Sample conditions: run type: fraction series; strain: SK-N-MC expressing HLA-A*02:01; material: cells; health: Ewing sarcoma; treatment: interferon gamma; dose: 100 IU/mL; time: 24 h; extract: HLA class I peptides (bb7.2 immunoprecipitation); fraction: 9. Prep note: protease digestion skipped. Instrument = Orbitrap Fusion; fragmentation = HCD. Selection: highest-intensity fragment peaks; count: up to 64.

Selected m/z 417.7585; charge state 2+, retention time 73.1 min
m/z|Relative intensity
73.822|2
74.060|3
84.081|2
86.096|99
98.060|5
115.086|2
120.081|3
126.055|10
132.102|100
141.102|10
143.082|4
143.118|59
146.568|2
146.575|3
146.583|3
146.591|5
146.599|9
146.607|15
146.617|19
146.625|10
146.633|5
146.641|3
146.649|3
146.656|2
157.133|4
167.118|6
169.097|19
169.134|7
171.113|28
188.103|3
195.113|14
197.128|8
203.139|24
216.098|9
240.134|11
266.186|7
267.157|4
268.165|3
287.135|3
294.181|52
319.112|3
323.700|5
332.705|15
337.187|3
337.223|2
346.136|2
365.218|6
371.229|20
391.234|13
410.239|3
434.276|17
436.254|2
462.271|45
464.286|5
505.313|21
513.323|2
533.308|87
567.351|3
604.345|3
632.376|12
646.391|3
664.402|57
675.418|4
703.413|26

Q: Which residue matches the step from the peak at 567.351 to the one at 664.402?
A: Observed 97.051, residue mass 97.053, matched to proline (P).

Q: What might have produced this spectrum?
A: {"AVPPVPAAL": 0.99}

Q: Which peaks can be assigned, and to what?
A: 132.10 = y1 +L | 203.14 = y2 +A | 371.23 = y4 +PA | 567.35 = y6 +PV | 664.40 = y7 +P | 171.11 = b2 +AV | 268.17 = b3 +P | 365.22 = b4 +P | 464.29 = b5 +V | 632.38 = b7 +PA | 703.41 = b8 +A | 143.12 = a2 | 337.22 = a4 | 675.42 = a8 | 115.09 = int. AA-28 | 141.10 = int. PA-28 | 143.08 = int. AA | 167.12 = int. PP-28 | 169.10 = int. PA | 169.13 = int. VP-28 | 195.11 = int. PP | 197.13 = int. VP | 240.13 = int. PAA | 294.18 = int. VPP | 391.23 = int. PPVP | 436.25 = int. PVPAA | 462.27 = int. PPVPA | 533.31 = int. PPVPAA | 86.10 = Imm-L/I